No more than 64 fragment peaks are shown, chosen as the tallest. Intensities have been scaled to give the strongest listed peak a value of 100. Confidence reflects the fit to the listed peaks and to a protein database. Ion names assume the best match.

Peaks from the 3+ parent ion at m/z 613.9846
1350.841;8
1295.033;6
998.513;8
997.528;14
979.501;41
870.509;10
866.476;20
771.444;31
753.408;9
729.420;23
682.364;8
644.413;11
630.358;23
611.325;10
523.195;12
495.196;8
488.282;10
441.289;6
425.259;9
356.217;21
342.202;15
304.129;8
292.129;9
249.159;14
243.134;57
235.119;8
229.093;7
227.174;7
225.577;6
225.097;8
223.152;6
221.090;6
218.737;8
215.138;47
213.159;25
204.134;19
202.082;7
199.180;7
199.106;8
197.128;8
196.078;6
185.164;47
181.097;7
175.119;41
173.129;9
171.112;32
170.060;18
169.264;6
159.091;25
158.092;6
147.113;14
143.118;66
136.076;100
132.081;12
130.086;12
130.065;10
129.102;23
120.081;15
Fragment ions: 143.118: a2 | 175.119: y1 | 979.501: y9-H2O | 171.112: b2 | 630.358: y6 | 729.420: y7 | 356.217: y7-H2O++ | 866.476: y8 | 997.528: y9 | 488.282: y4 | 158.092: y1-NH3
Best match: AVVSNDSGLMHVAAALER (0.90)
Molecular formula: C77H130N24O26S; Matched intensity: 29%; Protein match: Lipopolysaccharide heptosyltransferase 2 (waaF, B4F131); Position in protein: 265-282; Organism: Proteus mirabilis; Neutral mass: 1838.932 Da; Stretches of unproven order: A1-V2, V3-L9, A15-E17

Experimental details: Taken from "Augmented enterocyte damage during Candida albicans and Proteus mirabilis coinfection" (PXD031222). The study covers Candida albicans and Proteus mirabilis HI4320. Pellets were bead-beaten in SDS lysis buffer; supernatants were concentrated on C4 SPE. Proteins were reduced, alkylated, acetone-precipitated and digested with trypsin/LysC. Nano-LC on a 50 cm C18 column, positive ESI, Q Exactive HF data-dependent Top15 HCD, label-free. Digested with trypsin. Instrument | Q Exactive HF.